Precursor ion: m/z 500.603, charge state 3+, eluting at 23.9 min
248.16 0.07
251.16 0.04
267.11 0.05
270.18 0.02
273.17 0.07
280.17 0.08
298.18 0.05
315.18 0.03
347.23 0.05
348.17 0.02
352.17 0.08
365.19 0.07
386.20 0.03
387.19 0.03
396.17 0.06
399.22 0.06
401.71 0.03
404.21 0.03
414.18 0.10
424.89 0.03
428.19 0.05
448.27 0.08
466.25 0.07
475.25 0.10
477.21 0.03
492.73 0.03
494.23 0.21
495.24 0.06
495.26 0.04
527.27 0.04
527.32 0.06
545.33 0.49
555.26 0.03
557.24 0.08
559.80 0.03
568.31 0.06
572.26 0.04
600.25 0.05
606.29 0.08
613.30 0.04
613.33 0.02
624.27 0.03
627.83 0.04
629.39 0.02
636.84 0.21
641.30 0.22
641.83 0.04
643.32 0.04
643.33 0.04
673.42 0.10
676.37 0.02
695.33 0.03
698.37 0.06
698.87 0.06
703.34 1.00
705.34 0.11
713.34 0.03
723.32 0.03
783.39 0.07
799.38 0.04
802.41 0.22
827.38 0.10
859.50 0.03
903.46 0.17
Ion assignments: 248.16 = y2; 347.23 = y3; 448.27 = y4; 545.33 = y5; 273.17 = y5(2+); 673.42 = y6; 859.50 = y7; 568.31 = y9(2+); 636.84 = y10(2+); 424.89 = y10(3+); 365.19 = b3; 494.23 = b4; 641.30 = b5; 827.38 = b6; 527.32 = y5-H2O; 559.80 = y9-NH3(2+); 627.83 = y10-H2O(2+); 348.17 = b3-NH3; 477.21 = b4-NH3; 624.27 = b5-NH3; 613.30 = a5; 799.38 = a6; 280.17 = PTV-H2O internal; 298.18 = PTV internal; 396.17 = HEF-H2O internal; 399.22 = PTVT internal; 414.18 = HEF internal; 600.25 = HEFW internal
Possible identities:
#1 NLHEFWKPTVTK 99%
PTMs: none | Calculated monoisotopic mass: 1498.7932 Da | Share of listed intensity explained: 46% | Cleavages seen: 9 of 11 | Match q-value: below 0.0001 | Stretches of unproven order: N1-L2, T11-K12

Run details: The origin of the sample is Flavobacterium sp. F52. The sample was digested using trypsin. Acquisition instrument: Orbitrap Fusion.